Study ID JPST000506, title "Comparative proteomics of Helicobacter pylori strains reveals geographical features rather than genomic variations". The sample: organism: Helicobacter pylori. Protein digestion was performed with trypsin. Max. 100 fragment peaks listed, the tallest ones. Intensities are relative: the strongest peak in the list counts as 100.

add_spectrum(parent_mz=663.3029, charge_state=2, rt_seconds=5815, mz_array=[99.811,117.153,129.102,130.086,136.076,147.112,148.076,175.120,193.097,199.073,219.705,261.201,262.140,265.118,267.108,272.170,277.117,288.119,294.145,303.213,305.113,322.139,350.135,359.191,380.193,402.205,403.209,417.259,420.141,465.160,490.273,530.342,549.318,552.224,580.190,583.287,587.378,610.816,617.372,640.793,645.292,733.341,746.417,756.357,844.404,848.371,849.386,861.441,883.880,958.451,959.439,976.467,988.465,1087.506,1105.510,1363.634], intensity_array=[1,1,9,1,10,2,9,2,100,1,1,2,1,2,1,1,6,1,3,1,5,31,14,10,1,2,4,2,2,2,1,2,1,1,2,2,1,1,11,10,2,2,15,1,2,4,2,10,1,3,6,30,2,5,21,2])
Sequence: [Carbamidomethyl]-YEDDESLNRK 70%
Neutral mass: 1324.591 Da
Peak identities: {"y1": 147.11, "y2": 303.21, "y3": 417.26, "y4": 530.34, "y5": 617.37, "y6": 746.42, "y7": 861.44, "y8": 976.47, "y9": 1105.51, "b2": 350.14, "b3": 465.16, "b4": 580.19, "y1-H2O": 129.10, "y1-NH3": 130.09, "y8-H2O": 958.45, "y8-NH3": 959.44, "y9-H2O": 1087.51, "a1": 193.10, "a2": 322.14, "immonium Y": 136.08}